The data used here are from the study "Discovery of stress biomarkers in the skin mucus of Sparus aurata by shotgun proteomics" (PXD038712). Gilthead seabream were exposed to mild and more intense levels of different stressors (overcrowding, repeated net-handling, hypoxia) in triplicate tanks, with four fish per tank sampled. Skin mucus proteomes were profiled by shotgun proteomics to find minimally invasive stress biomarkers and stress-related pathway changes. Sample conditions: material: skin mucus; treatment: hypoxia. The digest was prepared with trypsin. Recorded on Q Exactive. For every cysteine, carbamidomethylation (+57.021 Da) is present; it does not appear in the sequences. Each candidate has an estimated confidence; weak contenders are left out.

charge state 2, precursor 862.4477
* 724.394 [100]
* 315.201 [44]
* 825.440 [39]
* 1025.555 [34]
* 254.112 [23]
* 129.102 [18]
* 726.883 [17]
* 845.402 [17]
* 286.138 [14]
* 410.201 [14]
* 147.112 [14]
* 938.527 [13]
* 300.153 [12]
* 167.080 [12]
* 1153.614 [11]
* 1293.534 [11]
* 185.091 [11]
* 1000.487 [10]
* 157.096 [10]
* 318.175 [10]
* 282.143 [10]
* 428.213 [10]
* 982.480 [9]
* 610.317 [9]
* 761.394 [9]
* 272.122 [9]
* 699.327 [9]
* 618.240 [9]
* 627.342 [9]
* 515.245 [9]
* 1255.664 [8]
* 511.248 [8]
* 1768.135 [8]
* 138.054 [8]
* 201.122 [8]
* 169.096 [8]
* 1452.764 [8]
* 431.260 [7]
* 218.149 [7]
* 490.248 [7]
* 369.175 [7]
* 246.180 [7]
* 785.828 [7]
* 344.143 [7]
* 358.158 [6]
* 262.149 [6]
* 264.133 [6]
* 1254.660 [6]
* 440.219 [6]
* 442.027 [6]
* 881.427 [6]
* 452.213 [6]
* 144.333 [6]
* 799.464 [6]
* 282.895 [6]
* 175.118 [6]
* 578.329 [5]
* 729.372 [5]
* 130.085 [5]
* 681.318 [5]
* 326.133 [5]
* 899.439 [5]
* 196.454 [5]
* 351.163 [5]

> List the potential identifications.
PSSPTTQSITPPSQPAK
Posterior probability: 0.99
Also possible: none

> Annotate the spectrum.
129.10 -> y1-H2O | 130.09 -> y1-NH3 | 147.11 -> y1 | 157.10 -> a2 | 167.08 -> b2-H2O | 169.10 -> internal-PA | 185.09 -> b2 | 201.12 -> y2-NH3 | 218.15 -> y2 | 254.11 -> b3-H2O | 264.13 -> internal-PPS-H2O | 272.12 -> b3 | 282.14 -> internal-PPS | 286.14 -> internal-SPT | 300.15 -> internal-PTT | 315.20 -> y3 | 351.16 -> b4-H2O | 369.18 -> b4 | 410.20 -> internal-PPSQ | 428.21 -> internal-PTTQ | 452.21 -> b5-H2O | 515.25 -> internal-PTTQS | 610.32 -> y6-NH3 | 627.34 -> y6 | 681.32 -> b7-H2O | 699.33 -> b7 | 724.39 -> y7 | 726.88 -> y14^2+ | 761.39 -> y15-H2O^2+ | 825.44 -> y8 | 881.43 -> b9-H2O | 899.44 -> b9 | 938.53 -> y9 | 982.48 -> b10-H2O | 1000.49 -> b10 | 1025.56 -> y10 | 1153.61 -> y11 | 1254.66 -> y12 | 1255.66 -> y12 isotope | 1452.76 -> y14

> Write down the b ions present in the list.
b2, b3, b4, b7, b9 and b10.